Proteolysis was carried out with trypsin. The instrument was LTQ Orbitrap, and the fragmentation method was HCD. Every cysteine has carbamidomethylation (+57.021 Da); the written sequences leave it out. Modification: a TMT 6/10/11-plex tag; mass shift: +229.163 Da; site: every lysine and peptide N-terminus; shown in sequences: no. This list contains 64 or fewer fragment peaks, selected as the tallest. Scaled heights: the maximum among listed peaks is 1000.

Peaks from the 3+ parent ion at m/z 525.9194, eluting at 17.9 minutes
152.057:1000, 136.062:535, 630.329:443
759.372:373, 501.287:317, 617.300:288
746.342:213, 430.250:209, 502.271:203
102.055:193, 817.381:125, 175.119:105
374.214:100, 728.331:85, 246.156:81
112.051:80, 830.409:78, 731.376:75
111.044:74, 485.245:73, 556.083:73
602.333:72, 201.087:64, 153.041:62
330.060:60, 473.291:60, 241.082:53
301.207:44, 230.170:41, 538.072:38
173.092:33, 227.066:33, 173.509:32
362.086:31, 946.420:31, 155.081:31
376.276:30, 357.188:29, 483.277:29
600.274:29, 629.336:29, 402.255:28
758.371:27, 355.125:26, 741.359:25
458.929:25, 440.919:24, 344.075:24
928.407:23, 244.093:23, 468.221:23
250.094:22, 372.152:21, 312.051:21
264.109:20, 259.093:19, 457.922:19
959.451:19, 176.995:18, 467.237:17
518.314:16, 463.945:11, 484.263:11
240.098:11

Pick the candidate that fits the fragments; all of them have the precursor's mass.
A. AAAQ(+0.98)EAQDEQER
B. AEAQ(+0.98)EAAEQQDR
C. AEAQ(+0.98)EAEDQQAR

Option C: AEAQ(+0.98)EAEDQQAR. The number of matched b and y ions is 2 for A, 10 for B and 15 for C.

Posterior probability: 99%
Annotation:
m/z 102.055: Imm-E
m/z 173.092: internal EA-CO
m/z 175.119: y1
m/z 201.087: internal EA
m/z 230.170: intact tag
m/z 241.082: internal Q(+0.98)E-H2O
m/z 244.093: internal DQ
m/z 246.156: y2
m/z 259.093: internal Q(+0.98)E
m/z 301.207: b1
m/z 357.188: y3-NH3
m/z 372.152: internal DQQ
m/z 374.214: y3
m/z 402.255: a2
m/z 430.250: b2
m/z 473.291: a3
m/z 483.277: b3-H2O
m/z 484.263: y4-H2O
m/z 485.245: y4-NH3
m/z 501.287: b3
m/z 502.271: y4
m/z 600.274: y5-NH3
m/z 602.333: a4
m/z 617.300: y5
m/z 630.329: b4
m/z 728.331: y6-H2O
m/z 731.376: a5
m/z 741.359: b5-H2O
m/z 746.342: y6
m/z 759.372: b5
m/z 817.381: y7
m/z 830.409: b6
m/z 928.407: y8-H2O
m/z 946.420: y8
m/z 959.451: b7